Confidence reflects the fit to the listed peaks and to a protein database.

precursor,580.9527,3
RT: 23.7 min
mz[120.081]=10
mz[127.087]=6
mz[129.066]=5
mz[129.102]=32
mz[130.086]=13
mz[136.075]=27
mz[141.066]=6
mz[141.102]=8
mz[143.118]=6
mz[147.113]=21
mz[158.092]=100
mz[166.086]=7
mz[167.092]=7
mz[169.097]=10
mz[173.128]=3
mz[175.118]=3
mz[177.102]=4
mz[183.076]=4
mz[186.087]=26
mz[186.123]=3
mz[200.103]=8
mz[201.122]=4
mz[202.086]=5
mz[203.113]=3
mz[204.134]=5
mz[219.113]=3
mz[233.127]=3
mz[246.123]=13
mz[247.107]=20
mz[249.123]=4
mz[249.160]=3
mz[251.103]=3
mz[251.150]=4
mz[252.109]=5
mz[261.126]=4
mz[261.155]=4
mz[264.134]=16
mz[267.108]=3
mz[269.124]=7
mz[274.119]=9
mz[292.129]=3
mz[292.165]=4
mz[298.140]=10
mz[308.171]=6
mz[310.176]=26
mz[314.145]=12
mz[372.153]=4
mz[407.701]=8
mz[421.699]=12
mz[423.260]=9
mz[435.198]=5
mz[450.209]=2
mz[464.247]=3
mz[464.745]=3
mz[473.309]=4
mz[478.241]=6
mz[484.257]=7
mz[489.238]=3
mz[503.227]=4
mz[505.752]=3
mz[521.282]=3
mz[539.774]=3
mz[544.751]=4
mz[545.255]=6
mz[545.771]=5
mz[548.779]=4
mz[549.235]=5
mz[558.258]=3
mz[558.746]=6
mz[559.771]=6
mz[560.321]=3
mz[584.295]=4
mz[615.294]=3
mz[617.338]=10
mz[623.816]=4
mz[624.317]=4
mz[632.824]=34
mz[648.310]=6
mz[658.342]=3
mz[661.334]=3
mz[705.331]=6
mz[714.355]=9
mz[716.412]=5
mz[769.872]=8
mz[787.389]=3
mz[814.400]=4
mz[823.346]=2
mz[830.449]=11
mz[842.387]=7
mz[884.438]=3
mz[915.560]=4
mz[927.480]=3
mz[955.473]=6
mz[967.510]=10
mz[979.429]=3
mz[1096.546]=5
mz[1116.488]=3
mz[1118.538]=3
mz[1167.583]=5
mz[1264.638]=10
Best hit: (+57.02)-GAQYPAEHNVGHLYK
ID confidence: likely
Observed mass: 1739.836 Da
Ion assignments: {"y1-H2O": 129.102, "y1-NH3": 130.086, "imm(Y)": 136.075, "internal PA-CO": 141.102, "y1": 147.113, "a2": 158.092, "internal PA": 169.097, "b2": 186.087, "internal AQ": 200.103, "internal HL": 251.150, "internal HN": 252.109, "internal QY-CO": 264.134, "internal EH": 267.108, "internal QY": 292.129, "y2-H2O": 292.165, "internal PAE": 298.140, "internal GHL": 308.171, "y2": 310.176, "b3": 314.145, "y3": 423.260, "internal PAEH": 435.198, "y8^2": 484.257, "y9-H2O^2": 539.774, "y9^2": 548.779, "y4": 560.321, "y10^2": 584.295, "y5": 617.338, "y11-H2O^2": 623.816, "y11-NH3^2": 624.317, "y11^2": 632.824, "internal PAEHNV": 648.310, "y12^2": 714.355, "y6": 716.412, "y13-NH3^2": 769.872, "y7": 830.449, "y8": 967.510, "y9": 1096.546, "y10": 1167.583, "y11": 1264.638}

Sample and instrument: Taxonomy: Escherichia coli. Digest: trypsin. Tandem mass spectra were obtained on Q Exactive by means of HCD fragmentation.